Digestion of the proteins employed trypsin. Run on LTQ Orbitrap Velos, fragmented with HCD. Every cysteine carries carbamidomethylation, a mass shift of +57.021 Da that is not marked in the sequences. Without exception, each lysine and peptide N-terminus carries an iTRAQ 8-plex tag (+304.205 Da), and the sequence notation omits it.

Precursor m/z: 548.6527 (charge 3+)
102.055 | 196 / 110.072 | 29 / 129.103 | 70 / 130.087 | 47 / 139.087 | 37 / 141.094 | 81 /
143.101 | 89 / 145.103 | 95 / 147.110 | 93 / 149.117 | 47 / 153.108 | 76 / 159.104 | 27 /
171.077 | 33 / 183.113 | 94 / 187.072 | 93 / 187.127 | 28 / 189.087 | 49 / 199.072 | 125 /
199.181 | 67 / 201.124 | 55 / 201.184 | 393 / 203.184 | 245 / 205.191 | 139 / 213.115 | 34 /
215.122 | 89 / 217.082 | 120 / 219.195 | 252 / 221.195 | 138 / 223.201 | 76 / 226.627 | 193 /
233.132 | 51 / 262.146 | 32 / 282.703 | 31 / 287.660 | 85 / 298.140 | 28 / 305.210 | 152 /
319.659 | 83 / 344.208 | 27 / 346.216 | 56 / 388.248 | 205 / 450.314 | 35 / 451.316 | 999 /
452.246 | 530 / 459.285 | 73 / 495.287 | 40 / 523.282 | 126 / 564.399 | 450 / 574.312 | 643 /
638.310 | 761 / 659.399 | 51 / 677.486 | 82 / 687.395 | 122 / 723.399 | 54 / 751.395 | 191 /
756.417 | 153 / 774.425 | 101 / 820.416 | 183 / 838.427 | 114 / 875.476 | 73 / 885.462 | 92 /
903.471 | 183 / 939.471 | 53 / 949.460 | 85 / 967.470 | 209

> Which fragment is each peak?
102.055 Imm-E
183.113 int. LS-H2O
187.072 int. AD
189.087 int. SE-CO
199.072 int. SE-H2O
201.124 int. LS
217.082 int. SE
282.703 y2 2+
305.210 tag ion
451.316 y1
452.246 b1
459.285 b2-CH4SO
495.287 a2
523.282 b2
564.399 y2
574.312 b3-CH4SO
638.310 b3
677.486 y3
687.395 b4-CH4SO
723.399 a4
751.395 b4
774.425 b5-CH4SO
820.416 b5-H2O
838.427 b5
903.471 b6-CH4SO
939.471 a6
949.460 b6-H2O
967.470 b6

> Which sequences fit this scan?
M(ox)ADLSELLK
Certainty: 99%

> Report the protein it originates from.
Heme oxygenase 2 (Hmox2, P23711, Rattus norvegicus), residues 29 to 37.

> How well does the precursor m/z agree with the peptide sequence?
m/z (calc) = 548.6548; error = -3.8 ppm.

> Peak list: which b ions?
b1, b2, b3, b4, b5 and b6.

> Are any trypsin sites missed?
None.